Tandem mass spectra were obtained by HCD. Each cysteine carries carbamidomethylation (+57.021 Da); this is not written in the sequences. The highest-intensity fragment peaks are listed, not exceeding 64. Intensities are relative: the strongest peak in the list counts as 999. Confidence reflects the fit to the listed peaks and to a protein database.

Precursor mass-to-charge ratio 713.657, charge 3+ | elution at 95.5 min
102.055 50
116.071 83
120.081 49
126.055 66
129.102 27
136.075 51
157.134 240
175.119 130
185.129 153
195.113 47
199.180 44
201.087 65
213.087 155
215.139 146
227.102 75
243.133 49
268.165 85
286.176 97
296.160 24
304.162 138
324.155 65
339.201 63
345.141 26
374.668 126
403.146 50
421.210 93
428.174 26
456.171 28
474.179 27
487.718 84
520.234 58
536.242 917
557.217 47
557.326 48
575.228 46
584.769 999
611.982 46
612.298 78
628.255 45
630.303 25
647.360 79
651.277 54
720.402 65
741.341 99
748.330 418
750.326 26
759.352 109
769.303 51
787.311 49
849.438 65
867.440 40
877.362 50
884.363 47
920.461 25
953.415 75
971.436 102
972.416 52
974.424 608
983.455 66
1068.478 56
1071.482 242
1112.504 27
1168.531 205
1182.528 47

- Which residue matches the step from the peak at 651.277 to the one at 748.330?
  Gap: 97.053 | Match: proline (P) | Residue mass: 97.053

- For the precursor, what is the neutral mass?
  2137.949 Da. Working: subtract the proton mass 1.00728 from the m/z, then multiply by 3.

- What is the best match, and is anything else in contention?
  1) AITAGSEEPDPPPEPMSEER | 0.99

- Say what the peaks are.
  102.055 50 Imm-E
116.071 83 ?
120.081 49 ?
126.055 66 ?
129.102 27 ?
136.075 51 ?
157.134 240 a2
175.119 130 y1
185.129 153 b2
195.113 47 internal PP
199.180 44 ?
201.087 65 ?
213.087 155 internal PD
215.139 146 internal IT
227.102 75 internal EP
243.133 49 ?
268.165 85 b3-H2O
286.176 97 b3
296.160 24 ?
304.162 138 y2
324.155 65 internal PPE
339.201 63 b4-H2O
345.141 26 internal AGSE
374.668 126 y6²⁺
403.146 50 internal GSEE
421.210 93 internal PPPE
428.174 26 ?
456.171 28 ?
474.179 27 ?
487.718 84 y8²⁺
520.234 58 y4
536.242 917 y9²⁺
557.217 47 ?
557.326 48 ?
575.228 46 ?
584.769 999 y10²⁺
611.982 46 ?
612.298 78 b7-H2O
628.255 45 ?
630.303 25 b7
647.360 79 ?
651.277 54 y5
720.402 65 ?
741.341 99 b8-H2O
748.330 418 y6
750.326 26 ?
759.352 109 b8
769.303 51 ?
787.311 49 ?
849.438 65 ?
867.440 40 ?
877.362 50 ?
884.363 47 ?
920.461 25 ?
953.415 75 b10-H2O
971.436 102 b10
972.416 52 ?
974.424 608 y8
983.455 66 ?
1068.478 56 b11
1071.482 242 y9
1112.504 27 ?
1168.531 205 y10
1182.528 47 ?

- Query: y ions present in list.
  y1, y2, y4, y5, y6, y8, y9 and y10.

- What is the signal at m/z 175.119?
  m/z 175.119 is due to y1, that is, the last residue (R), charge 1+.